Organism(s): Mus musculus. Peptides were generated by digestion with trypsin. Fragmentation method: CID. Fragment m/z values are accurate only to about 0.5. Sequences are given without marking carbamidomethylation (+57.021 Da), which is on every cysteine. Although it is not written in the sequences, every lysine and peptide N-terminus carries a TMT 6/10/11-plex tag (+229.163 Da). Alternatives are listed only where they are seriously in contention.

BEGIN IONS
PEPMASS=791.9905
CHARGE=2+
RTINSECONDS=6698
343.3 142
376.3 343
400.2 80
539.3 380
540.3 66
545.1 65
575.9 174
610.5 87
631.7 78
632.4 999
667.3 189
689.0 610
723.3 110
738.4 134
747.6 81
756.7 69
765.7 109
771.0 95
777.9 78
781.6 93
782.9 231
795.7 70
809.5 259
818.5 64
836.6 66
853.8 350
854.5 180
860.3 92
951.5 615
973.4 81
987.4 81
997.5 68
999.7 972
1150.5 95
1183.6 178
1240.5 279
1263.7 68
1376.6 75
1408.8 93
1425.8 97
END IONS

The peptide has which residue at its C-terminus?
R, that is, arginine.

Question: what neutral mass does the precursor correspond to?
The calculation (m/z − 1.00728) × 2 returns 1581.966 Da.

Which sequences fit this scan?
LGPLLLDSSLAVR [secure, 99%]

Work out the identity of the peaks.
343.3 b(1); 400.2 b(2); 545.1 y(5); 610.5 b(4); 632.4 y(6); 723.3 b(5); 747.6 y(7); 782.9 p-H2O 2+; 818.5 b(6)-H2O; 836.6 b(6); 860.3 y(8); 951.5 b(7); 973.4 y(9); 1183.6 y(11); 1240.5 y(12); 1408.8 b(12)